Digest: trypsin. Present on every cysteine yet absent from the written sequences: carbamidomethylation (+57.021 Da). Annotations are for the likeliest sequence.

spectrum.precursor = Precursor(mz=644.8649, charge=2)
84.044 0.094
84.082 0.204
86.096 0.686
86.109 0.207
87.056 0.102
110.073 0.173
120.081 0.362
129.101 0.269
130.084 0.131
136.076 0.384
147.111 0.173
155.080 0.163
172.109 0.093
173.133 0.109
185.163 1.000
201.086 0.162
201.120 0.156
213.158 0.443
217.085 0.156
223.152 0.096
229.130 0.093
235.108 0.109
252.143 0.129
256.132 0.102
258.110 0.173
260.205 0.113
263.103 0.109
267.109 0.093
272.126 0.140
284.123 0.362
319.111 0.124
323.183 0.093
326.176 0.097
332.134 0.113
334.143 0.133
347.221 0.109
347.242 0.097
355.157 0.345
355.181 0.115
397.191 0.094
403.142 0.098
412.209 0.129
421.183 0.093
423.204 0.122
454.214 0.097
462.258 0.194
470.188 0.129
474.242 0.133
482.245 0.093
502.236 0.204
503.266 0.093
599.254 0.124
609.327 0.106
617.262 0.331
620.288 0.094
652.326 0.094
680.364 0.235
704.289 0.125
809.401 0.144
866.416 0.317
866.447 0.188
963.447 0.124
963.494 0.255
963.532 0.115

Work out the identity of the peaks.
147.111 y1, 260.205 y2, 347.221 y3, 462.258 y4, 609.327 y5, 680.364 y6, 809.401 y7, 866.416 y8, 963.494 y9, 482.245 y9^2, 213.158 b2, 129.101 y1-18, 130.084 y1-17, 185.163 a2, 258.110 int. GEA, 284.123 int. PGE, 334.143 int. AFD, 355.157 int. PGEA, 502.236 int. PGEAF, 617.262 int. PGEAFD, 84.044 Imm-E-18, 84.082 Imm-K-17, 86.096 Imm-L/I, 120.081 Imm-F

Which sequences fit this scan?
IVLPGEAFDSLK, high

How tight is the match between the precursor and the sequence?
The m/z calculates to 644.8610, so the error is +6.0 ppm.